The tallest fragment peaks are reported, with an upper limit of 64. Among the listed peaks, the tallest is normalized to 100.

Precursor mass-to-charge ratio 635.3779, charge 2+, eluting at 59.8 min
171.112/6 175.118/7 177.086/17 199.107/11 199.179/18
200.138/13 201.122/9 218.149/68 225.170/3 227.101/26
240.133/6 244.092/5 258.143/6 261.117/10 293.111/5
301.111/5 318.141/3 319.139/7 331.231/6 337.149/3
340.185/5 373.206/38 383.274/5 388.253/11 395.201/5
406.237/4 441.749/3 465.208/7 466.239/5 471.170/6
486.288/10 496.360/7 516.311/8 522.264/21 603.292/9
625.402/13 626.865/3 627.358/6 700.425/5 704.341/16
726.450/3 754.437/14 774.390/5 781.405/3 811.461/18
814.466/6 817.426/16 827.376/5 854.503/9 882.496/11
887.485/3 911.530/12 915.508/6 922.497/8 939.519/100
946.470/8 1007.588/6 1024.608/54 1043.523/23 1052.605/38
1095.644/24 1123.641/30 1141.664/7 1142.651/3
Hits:
#1 LTVQQLQAGLAK | moderate
Measured neutral mass: 1268.741 Da
Annotation: y2+ +AK at 218.149; y3+ +L at 331.231; y4+ +G at 388.253; y7+ +LQA at 700.425; b7+ at 811.461; b8+ +A at 882.496; b9+ +G at 939.519; b10+ +L at 1052.605; b11+ +A at 1123.641; y2-H2O+ at 200.138; y2-NH3+ at 201.122; y8-NH3++ at 406.237; b9-NH3+ at 922.497; a8+ at 854.503; a9+ at 911.530; a10+ at 1024.608; a11+ at 1095.644; parent-NH3++ at 626.865

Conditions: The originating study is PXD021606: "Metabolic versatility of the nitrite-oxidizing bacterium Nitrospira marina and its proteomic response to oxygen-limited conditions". The sample was prepared from Nitrospira marina Nb-295. Experimental condition: strain: Nb-295; material: cells. Peptides were generated by digestion with trypsin. Instrument | Q Exactive.